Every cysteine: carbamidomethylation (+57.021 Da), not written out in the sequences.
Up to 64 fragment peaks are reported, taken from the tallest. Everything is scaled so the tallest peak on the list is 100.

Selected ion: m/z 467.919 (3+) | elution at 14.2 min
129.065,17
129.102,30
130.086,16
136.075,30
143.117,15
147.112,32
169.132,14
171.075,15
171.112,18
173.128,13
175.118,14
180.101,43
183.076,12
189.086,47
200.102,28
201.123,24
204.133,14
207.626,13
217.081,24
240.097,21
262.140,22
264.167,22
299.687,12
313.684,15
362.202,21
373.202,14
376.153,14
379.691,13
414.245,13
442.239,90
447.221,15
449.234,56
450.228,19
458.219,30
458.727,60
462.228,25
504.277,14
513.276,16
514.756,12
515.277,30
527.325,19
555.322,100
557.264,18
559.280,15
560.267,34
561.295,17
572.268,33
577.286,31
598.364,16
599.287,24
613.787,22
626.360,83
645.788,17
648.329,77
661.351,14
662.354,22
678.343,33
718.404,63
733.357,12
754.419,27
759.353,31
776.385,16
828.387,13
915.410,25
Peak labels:
147.112 y1
204.133 y2
362.202 y4
449.234 y5
577.286 y6
648.329 y7
776.385 y8
442.239 b4
555.322 b5
626.360 b6
313.684 b6^2+
754.419 b7
129.102 y1-H2O
130.086 y1-NH3
559.280 y6-H2O
560.267 y6-NH3
759.353 y8-NH3
379.691 y8-H2O^2+
414.245 a4
527.325 a5
598.364 a6
First choice: ARDVIAQAQSGTGK - 99%
Modifications: none
Bond coverage: 9 of 13

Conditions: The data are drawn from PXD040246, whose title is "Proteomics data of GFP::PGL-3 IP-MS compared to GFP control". Sample source (organism): Caenorhabditis elegans. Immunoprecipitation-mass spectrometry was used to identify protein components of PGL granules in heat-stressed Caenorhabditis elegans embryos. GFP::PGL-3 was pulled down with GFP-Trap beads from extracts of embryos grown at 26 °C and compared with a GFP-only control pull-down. Sample details: material: embryos; treatment: heat stress (26 °C); extract: GFP-Trap immunoprecipitation. The protease here was trypsin. Acquisition details: instrument Orbitrap Exploris 480, fragmentation HCD.